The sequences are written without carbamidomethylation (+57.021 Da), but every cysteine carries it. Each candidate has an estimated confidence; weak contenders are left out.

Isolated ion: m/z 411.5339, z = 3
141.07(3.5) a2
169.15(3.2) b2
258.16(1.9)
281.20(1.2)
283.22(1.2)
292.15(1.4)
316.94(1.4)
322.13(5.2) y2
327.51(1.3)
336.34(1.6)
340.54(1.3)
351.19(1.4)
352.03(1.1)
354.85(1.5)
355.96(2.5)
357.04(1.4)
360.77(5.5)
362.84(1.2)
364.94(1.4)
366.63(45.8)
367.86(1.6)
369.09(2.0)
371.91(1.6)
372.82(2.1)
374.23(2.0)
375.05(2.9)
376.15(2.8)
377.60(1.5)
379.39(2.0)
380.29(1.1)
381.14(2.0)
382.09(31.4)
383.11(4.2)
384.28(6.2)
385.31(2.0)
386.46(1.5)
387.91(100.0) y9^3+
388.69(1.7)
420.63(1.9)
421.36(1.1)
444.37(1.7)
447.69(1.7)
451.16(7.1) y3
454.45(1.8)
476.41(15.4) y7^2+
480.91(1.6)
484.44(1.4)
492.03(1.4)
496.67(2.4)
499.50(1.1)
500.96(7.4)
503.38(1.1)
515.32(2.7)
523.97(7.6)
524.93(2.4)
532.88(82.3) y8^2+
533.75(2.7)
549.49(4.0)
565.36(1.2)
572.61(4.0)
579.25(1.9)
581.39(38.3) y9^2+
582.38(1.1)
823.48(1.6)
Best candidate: APLKDEQEM(ox)R - secure
Formula: C50H85N15O19S
Precursor error: -5.5 ppm
Matched intensity: 57%
Precursor neutral mass: 1231.580 Da

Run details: Organisms in this study: Mus musculus and Rattus norvegicus. Enzyme used for proteolysis: trypsin. The fragments were produced by CID. Expect fragment mass errors of up to 0.5 m/z.